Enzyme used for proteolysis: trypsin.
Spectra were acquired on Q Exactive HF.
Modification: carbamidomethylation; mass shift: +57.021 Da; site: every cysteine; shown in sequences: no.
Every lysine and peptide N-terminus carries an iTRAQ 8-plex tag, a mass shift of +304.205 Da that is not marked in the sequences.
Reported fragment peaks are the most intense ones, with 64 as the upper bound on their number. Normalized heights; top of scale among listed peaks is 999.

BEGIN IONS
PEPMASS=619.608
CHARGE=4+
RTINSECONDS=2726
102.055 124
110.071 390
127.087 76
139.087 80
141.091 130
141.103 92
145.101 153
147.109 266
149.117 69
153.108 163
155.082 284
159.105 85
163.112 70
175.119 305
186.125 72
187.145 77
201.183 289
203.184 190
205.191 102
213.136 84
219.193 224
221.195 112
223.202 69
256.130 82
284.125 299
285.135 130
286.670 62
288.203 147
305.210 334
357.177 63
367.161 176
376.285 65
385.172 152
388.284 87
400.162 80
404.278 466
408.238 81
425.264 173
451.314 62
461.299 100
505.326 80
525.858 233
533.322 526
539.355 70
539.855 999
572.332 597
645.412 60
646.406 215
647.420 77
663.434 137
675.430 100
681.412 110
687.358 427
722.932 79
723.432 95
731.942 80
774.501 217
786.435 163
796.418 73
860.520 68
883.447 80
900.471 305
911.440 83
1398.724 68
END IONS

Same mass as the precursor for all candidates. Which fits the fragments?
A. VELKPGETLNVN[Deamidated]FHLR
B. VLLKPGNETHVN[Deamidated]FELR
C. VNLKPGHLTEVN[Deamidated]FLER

A

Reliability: firm
Fragment matches: {"y1": 175.119, "y2": 288.203, "y3": 425.264, "y3^2+": 213.136, "y4": 572.332, "y4^2+": 286.670, "y5": 687.358, "y6": 786.435, "y7": 900.471, "b1": 404.278, "b2": 533.322, "b3": 646.406, "b4^2+": 539.855, "b7^2+": 681.412, "b8^2+": 731.942, "y3-17": 408.238, "y7-17": 883.447, "b8-18^2+": 722.932, "b8-17^2+": 723.432, "a1": 376.285, "a2": 505.326, "int. PG-28": 127.087, "int. PG": 155.082, "int. PGE": 284.125, "int. FH": 285.135, "int. PGET": 385.172, "int. N[Deamidated]FH": 400.162, "immonium E": 102.055, "immonium H": 110.071}